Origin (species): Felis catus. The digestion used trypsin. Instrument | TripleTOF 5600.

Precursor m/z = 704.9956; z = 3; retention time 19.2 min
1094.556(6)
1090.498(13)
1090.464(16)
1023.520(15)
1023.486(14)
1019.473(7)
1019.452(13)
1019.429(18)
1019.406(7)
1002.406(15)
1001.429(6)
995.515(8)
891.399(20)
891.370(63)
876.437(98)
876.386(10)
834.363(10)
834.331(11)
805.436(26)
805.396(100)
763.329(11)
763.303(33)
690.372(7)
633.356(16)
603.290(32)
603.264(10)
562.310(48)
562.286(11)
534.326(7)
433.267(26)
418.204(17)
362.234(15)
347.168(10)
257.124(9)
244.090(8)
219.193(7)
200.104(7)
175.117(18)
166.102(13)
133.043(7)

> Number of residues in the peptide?
Residue count: 19.

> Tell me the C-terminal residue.
Arginine (R).

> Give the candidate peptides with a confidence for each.
#1 [+304.2054]-GAEAGDAFAQGAC[+57.0215]GQAGDR: 99%

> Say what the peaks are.
y1 at 175.12 | y3 at 347.17 | y4 at 418.20 | y6 at 603.29 | y7 at 763.30 | y8 at 834.36 | y9 at 891.37 | y10 at 1019.43 | y11 at 1090.46 | y18(2+) at 876.39 | b1 at 362.23 | b2 at 433.27 | b3 at 562.31 | b4 at 633.36 | b5 at 690.37 | b6 at 805.40 | b7 at 876.44 | b8 at 1023.52 | b9 at 1094.56 | y10-H2O at 1001.43 | y10-NH3 at 1002.41 | a3 at 534.33 | a8 at 995.52 | internal AQ at 200.10 | internal AQG at 257.12 | Imm-C(cam) at 133.04

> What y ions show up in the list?
y1, y3, y4, y6, y7, y8, y9, y10, y11 and y18.

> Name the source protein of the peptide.
BTB domain-containing protein (KBTBD11, A0ABI7VX12), residues 19 to 37.

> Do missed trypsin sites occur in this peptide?
The peptide contains none.

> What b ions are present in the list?
b1, b2, b3, b4, b5, b6, b7, b8 and b9.